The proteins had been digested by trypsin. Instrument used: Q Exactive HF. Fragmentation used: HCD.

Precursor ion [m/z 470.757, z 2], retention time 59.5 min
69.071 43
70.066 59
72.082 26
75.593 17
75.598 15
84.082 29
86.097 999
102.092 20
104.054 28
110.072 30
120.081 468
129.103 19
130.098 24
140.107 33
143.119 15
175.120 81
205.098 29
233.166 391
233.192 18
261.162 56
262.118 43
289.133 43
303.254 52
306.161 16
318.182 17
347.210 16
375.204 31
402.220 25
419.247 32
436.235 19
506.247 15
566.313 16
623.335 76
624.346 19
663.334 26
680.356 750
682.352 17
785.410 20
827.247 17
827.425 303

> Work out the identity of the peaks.
86.097 [immonium L/I]; 104.054 [immonium M]; 120.081 [immonium F]; 175.120 [y1]; 205.098 [int(FG)]; 233.166 [a2]; 261.162 [b2]; 262.118 [int(FGG)]; 289.133 [y2-NH3]; 306.161 [y2]; 318.182 [b3]; 347.210 [a4]; 375.204 [b4]; 402.220 [y3-NH3]; 419.247 [y3]; 566.313 [y4]; 623.335 [y5]; 663.334 [y6-NH3]; 680.356 [y6]; 827.425 [y7]

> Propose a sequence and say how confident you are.
IFGGFLMR, probability 99%